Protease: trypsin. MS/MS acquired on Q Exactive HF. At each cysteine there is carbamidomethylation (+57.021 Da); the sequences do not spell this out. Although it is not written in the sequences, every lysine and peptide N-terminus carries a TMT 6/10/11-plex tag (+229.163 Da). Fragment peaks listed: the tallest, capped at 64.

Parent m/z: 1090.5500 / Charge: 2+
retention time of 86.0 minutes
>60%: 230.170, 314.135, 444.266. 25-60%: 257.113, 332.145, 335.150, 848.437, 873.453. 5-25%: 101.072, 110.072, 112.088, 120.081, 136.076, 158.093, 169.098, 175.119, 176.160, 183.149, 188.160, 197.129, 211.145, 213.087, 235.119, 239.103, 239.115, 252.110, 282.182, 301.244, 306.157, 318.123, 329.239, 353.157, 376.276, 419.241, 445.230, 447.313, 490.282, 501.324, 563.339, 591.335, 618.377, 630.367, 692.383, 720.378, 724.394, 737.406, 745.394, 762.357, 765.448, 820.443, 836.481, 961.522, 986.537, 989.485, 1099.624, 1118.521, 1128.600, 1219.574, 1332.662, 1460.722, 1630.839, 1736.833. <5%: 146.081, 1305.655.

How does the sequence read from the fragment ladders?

The precursor appears at m/z 1090.5500 with charge 2+; its neutral mass is 2179.085 Da.

y ions in order from the C-terminus, measured from water plus a proton (19.018):
y1 175.119: +156.101 = R
y2 335.150: +160.031 = C(+57.02)
y? 762.357: +427.207 = a stretch that the mass alone does not identify
y? 989.485: +227.128 = a gap that fits A + R, or L/I + N, or Q + V (order open)
y? 1118.521: +129.036 = E
y? 1219.574: +101.053 = T
y? 1332.662: +113.088 = L/I
y? 1460.722: +128.060 = Q
y? 1736.833: +276.111 = a gap that fits E + F (order open)
Step from the final y ion to the whole peptide (MH+): 443.26 = a gap that fits D + V, after taking off the terminal +229.16 (order open)

b series, N-terminal end first, starting from the mass of a proton (1.007):
b1 329.239: +328.232 = V with the terminal +229.16
b2 444.266: +115.027 = D
b3 591.335: +147.069 = F
b4 720.378: +129.043 = E
b5 848.437: +128.059 = Q
b6 961.522: +113.085 = L/I
b? 1305.655: +344.133 = a stretch that the mass alone does not identify

Joining the ladders at b 1305.655 and y 989.485: 114.04 = N
Joining the ladders at b 1305.655 and y 762.357: 113.09 = L/I

Putting the steps together: VDFEQLTENL[427.207 Da]CR. This is not a full sequence. L = Leu or Ile.

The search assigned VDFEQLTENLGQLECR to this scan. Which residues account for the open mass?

427.207 = GQLE (calculated 427.207)
Total: 2179.078 Da calculated, 2179.085 Da from the precursor.

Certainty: 99%
Peak assignments:
  101.072 imm(Q)
  112.088 imm(R-NH3)
  120.081 imm(F)
  158.093 y1-NH3
  175.119 y1
  230.170 tag ion
  301.244 a1
  318.123 y2-NH3
  329.239 b1
  335.150 y2
  444.266 b2
  563.339 a3
  591.335 b3
  692.383 a4
  720.378 b4
  762.357 y6
  820.443 a5
  848.437 b5
  961.522 b6
  989.485 y8
  1118.521 y9
  1219.574 y10
  1305.655 b9
  1332.662 y11
  1460.722 y12
  1736.833 y14